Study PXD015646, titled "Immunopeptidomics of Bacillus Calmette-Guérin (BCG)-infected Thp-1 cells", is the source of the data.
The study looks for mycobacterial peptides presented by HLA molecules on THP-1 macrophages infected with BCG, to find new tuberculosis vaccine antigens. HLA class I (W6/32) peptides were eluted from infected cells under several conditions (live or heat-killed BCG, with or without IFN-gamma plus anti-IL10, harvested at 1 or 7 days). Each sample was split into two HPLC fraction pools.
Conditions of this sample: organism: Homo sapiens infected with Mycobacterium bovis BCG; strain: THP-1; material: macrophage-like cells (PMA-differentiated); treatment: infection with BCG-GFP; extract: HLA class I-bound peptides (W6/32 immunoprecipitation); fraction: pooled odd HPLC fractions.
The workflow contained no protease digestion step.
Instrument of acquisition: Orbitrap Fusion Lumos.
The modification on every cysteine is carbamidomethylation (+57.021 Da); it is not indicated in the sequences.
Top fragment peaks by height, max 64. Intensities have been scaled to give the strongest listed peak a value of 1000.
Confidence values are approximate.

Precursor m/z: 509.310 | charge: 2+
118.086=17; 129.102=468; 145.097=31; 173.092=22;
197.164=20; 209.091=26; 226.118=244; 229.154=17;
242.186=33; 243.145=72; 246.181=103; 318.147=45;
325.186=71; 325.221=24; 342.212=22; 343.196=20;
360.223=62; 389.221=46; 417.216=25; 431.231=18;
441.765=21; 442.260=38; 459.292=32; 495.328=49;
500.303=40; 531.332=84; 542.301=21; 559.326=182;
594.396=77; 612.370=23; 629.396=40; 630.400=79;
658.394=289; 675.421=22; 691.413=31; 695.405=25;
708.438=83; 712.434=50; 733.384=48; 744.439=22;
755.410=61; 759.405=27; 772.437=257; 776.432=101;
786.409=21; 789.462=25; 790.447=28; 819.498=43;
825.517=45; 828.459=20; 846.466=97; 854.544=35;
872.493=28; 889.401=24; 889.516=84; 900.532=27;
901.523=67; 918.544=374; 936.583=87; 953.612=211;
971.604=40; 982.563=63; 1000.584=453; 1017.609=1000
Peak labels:
118.09: y1
246.18: y2
360.22: y3
459.29: y4
629.40: y6
776.43: y7
889.52: y8
242.19: b2
389.22: b3
559.33: b5
658.39: b6
772.44: b7
900.53: b8
229.15: y2-NH3
342.21: y3-H2O
343.20: y3-NH3
612.37: y6-NH3
712.43: y7-CH4SO
759.41: y7-NH3
825.52: y8-CH4SO
872.49: y8-NH3
325.22: b3-CH4SO
495.33: b5-CH4SO
542.30: b5-NH3
594.40: b6-CH4SO
708.44: b7-CH4SO
755.41: b7-NH3
441.77: b8-H2O++
531.33: a5
630.40: a6
744.44: a7
500.30: precursor-H2O++
1017.61: precursor
318.15: int LM[Oxidation]G
417.22: int M[Oxidation]GIV
431.23: int LM[Oxidation]GI
Putative peptide: KLM[Oxidation]GIVNKV - confident, 99%
Monoisotopic mass: 1016.6052 Da; Backbone bonds with an ion: 7 of 8; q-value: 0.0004; Order not shown by the fragments: G4-I5